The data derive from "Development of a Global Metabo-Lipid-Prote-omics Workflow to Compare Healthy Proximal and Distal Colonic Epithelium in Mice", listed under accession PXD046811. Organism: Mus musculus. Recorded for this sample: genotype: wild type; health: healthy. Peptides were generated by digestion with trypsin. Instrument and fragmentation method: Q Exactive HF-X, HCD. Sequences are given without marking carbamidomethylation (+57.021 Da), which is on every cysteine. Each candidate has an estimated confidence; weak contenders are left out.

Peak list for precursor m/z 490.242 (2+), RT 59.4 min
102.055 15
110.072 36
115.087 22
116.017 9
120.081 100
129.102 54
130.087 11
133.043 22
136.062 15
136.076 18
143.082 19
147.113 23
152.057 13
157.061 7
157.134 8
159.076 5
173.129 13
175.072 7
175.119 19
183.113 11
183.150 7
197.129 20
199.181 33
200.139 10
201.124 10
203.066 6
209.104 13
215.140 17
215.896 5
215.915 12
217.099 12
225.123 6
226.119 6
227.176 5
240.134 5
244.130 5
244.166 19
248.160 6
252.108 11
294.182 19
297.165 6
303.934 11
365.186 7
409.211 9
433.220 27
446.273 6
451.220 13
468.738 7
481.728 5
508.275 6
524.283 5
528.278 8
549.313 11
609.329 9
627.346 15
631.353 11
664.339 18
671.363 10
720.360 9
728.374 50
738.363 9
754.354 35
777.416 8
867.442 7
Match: SDLDAISMK [very likely, 90%]
Matched intensity: 16%
Backbone bonds with an ion: 5 of 8
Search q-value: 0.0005
From protein: Microtubule-actin cross-linking factor 1, isoforms 1/2/3/4 (Macf1, Q9QXZ0)
Residues: 1106-1114
Protein's organism: Mus musculus
Measured neutral mass: 978.469 Da
Stretches of unproven order: S1-D2, A5-I6, S7-M8
Marked peaks:
129.102  y1-H2O
147.113  y1
664.339  y6
549.313  y5
130.087  y1-NH3
777.416  y7
365.186  y3
175.072  a2
203.066  b2
481.728  precursor-NH3^2+